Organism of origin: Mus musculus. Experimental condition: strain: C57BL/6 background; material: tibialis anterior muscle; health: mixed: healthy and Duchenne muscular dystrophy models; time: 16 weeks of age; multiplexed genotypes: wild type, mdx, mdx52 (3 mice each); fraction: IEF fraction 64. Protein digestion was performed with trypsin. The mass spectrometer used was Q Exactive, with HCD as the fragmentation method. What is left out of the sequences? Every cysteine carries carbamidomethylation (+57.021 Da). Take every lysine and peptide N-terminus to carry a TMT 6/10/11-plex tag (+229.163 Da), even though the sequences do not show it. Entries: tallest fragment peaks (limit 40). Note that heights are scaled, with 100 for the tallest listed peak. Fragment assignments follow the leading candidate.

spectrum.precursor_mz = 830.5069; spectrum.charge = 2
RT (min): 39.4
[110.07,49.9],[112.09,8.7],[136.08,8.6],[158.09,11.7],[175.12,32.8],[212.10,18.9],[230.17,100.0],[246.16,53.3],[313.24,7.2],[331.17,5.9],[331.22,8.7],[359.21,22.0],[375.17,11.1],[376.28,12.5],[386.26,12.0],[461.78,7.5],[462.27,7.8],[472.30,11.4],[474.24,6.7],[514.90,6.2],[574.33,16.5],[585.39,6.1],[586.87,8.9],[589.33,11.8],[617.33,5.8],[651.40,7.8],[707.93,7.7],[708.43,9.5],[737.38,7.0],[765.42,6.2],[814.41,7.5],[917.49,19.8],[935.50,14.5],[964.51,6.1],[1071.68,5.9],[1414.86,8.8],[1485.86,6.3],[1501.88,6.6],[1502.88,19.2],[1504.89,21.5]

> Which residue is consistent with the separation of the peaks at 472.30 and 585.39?
The spacing of 113.09 matches leucine or isoleucine (L/I), whose residue mass is 113.08.

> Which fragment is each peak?
y1 +R at 175.12, y2 +A at 246.16, y5 +TIE at 589.33, y9 2+ at 651.40, b1 +E at 359.21, b2 +L at 472.30, b3 +L at 585.39, b5 +KE at 1071.68, b6 2+ +T at 586.87, b8 +IE at 1414.86, b8 2+ at 707.93, y1-NH3 at 158.09, a1 at 331.22, imm R-NH3 at 112.09, tag ion at 230.17, b8 2+ 13C at 708.43

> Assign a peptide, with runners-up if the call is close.
1. ELLKETIEAR, probability 99%

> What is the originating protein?
Ribosome-releasing factor 2, mitochondrial (Gfm2, Q8R2Q4), residues 268 to 277.

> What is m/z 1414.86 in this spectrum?
Identity of m/z 1414.86: b8 - the first 8 residues (ELLKETIE), charge 1+.

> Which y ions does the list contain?
y1, y2, y5 and y9.